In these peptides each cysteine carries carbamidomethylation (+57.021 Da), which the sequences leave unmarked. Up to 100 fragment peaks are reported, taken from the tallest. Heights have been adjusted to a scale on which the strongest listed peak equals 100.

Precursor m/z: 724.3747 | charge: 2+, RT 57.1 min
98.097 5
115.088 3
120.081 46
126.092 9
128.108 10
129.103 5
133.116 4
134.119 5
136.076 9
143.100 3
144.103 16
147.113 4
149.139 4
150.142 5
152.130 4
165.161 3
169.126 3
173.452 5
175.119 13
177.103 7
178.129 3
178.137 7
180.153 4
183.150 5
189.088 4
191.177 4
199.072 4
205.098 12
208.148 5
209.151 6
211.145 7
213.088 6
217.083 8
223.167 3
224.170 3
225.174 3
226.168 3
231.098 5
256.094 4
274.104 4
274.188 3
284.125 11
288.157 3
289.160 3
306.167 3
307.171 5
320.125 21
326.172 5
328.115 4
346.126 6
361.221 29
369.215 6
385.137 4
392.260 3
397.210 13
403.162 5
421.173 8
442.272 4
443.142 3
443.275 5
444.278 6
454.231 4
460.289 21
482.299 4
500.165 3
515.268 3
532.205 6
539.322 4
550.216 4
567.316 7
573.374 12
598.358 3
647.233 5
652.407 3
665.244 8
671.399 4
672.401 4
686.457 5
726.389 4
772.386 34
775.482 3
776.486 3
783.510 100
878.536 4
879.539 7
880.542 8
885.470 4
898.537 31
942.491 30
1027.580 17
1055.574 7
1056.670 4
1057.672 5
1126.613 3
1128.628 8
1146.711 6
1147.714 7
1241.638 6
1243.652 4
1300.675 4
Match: FGDTEDPLLVSVR
Reliability: very strong, 99%
Precursor error: -0.4 ppm
Backbone bonds with an ion: 12 of 12
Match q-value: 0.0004
Neutral mass: 1446.735 Da
Order not fixed by the main ion series: none
Fragment annotation: immonium F at 120.081; y1 at 175.119; a2 at 177.103; int PL-CO at 183.150; int DT-CO at 189.088; int DT-H2O at 199.072; b2 at 205.098; int PL at 211.145; int DP at 213.088; int DT at 217.083; int TE at 231.098; int GDT-H2O at 256.094; int GDT at 274.104; y2 at 274.188; b3 at 320.125; int DPL at 326.172; int DTE-H2O at 328.115; int DTE at 346.126; y3 at 361.221; y7^2+ at 392.260; b4-H2O at 403.162; b4 at 421.173; y4 at 460.289; b5-H2O at 532.205; b5 at 550.216; y5 at 573.374; b6-H2O at 647.233; b6 at 665.244; y6 at 686.457; y7 at 783.510; y8 at 898.537; y9 at 1027.580; y10 at 1128.628; y11 at 1243.652; y12 at 1300.675

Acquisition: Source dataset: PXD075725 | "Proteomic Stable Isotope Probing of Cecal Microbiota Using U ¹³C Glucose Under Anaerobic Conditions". Recorded for this sample: organism: mouse cecal microbiota; treatment: 100% U-13C glucose labelling; medium: deoxygenated M9 medium with 0.3 g/L sodium thioglycolate; setting: anaerobic incubation. Enzyme: trypsin. Acquisition details: instrument Orbitrap Fusion Lumos, fragmentation HCD.